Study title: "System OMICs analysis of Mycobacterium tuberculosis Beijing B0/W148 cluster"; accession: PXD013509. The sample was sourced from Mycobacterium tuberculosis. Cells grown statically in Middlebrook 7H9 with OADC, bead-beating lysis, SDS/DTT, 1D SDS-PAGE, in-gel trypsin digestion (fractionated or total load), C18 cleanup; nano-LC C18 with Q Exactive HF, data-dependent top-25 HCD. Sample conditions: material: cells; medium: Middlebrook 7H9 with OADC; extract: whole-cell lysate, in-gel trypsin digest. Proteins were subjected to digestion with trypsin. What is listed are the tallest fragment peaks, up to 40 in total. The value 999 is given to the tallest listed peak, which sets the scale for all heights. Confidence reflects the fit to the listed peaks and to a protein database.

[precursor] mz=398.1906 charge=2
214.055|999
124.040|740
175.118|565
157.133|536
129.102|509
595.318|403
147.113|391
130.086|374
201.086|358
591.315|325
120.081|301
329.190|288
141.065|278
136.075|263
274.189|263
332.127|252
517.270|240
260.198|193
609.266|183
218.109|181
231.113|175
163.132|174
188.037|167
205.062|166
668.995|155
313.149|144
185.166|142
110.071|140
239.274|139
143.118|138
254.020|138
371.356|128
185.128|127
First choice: GM(+15.99)AEMLK (95%)
PTMs: oxidation on M2 | Precursor error: -0.0 ppm | Intensity explained: 23% | Backbone bonds with an ion: 3 of 6 | Source protein: Pyridoxal 5'-phosphate synthase subunit PdxS (pdxS, P9WII9) | Protein's organism: Mycobacterium tuberculosis | Stretches of unproven order: G1-M2, A3-M5
Fragment annotation:
- 129.102: y1-H2O
- 130.086: y1-NH3
- 141.065: b2-CH4SO
- 147.113: y1
- 205.062: b2
- 260.198: y2
- 591.315: y5